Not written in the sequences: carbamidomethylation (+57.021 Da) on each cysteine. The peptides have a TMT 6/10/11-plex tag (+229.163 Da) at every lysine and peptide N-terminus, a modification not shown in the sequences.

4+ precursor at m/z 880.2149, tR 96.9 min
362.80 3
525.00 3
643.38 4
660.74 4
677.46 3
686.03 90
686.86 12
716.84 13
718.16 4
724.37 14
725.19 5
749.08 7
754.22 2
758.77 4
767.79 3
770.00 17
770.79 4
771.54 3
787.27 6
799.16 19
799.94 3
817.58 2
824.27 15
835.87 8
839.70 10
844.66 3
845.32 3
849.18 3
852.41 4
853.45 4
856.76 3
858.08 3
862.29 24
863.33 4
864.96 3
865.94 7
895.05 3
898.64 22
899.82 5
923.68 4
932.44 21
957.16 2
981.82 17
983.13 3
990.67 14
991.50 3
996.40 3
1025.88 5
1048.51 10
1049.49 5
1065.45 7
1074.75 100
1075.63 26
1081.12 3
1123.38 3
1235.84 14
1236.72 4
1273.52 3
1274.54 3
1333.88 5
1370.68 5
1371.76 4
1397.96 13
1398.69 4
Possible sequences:
1. RANSVQAARPAPAPVPS(ph)PAPPQPVQPGPPGGSR (65%)
2. RANS(ph)VQAARPAPAPVPSPAPPQPVQPGPPGGSR (15%)
The fragments leave the site open.
Observed mass: 3516.830 Da
Peak identities (best match):
686.03,y14++
716.84,b19+++ or b20-H3PO4+++
724.37,y8+
725.19,y8+ iso1
770.00,y16++
824.27,b22+++
852.41,y9+
932.44,b25+++
990.67,b17++
1025.88,b19-H3PO4++
1048.51,y11+
1049.49,y11+ iso1
1074.75,b19++
1235.84,b22++
1273.52,y13+
1274.54,y13+ iso1
1370.68,y14+
1371.76,y14+ iso1
1397.96,b25++

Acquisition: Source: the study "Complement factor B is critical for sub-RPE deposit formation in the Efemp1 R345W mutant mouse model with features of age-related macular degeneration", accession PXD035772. The sample material stems from Mus musculus. enzyme=trypsin. Acquired on Orbitrap Fusion Lumos with CID. Fragments were measured at unit resolution, so match them within 0.5 m/z.